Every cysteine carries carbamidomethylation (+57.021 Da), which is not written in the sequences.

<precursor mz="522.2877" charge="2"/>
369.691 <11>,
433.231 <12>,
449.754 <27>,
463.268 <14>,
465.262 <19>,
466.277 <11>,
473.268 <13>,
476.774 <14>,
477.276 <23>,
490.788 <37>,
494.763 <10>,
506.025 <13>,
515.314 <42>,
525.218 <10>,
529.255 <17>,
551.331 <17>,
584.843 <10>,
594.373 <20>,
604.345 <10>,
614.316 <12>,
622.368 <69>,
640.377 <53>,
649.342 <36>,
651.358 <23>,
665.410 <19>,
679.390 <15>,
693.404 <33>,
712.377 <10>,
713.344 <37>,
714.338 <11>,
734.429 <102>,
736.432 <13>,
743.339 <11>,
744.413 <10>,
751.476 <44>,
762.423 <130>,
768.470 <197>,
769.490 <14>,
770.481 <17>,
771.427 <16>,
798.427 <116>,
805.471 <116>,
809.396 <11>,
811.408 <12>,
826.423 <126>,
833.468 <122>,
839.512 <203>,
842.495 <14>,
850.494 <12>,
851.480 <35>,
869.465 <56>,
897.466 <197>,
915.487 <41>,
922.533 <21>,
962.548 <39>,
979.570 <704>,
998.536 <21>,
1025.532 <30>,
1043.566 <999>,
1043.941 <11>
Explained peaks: y5 at 515.314; y7 +PR at 768.470; y8 +A at 839.512; b5 at 529.255; b7 +PS at 713.344; b8 +L at 826.423; b9 +A at 897.466; b7-CH4SO at 649.342; b8-CH4SO at 762.423; b8-NH3 at 809.396; b9-CH4SO at 833.468; a8 at 798.427; a9 at 869.465; parent at 1043.566; internal-PRPSL at 551.331; internal-PRPSLA at 622.368
Proposed peptides:
  GM(ox)APRPSLAK (secure, 99%)
Chemical formula: C44H78N14O13S | Calculated monoisotopic mass: 1042.5594 Da | Precursor error: +1.4 ppm | Intensity explained: 58% | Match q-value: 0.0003 | Protein: Vitronectin (VTN, P04004) | Observed mass: 1042.561 Da | Peptide ends: one end was not made by the enzyme | Residues whose order the peaks leave open: G1-M2, P4-R5, P6-S7

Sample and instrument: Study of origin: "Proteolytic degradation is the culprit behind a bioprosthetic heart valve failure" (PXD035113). Sample origin: Homo sapiens. The study asks which factors drive structural valve deterioration of bioprosthetic heart valves fixed with ethylene glycol diglycidyl ether (EGDE) instead of glutaraldehyde. Proteomes of EGDE-treated bioprosthetic valves explanted because of structural valve deterioration were compared with native aortic valves excised for calcific aortic valve disease. Leaflet tissue homogenised in T-PER with protease inhibitors, acetone precipitation, urea, DTT/iodoacetamide, trypsin digestion, C18 ZipTip desalting; nanoUHPLC C18 (Bruker Fifteen column), timsTOF Pro DDA-PASEF, positive mode. Proteolysis was carried out with trypsin.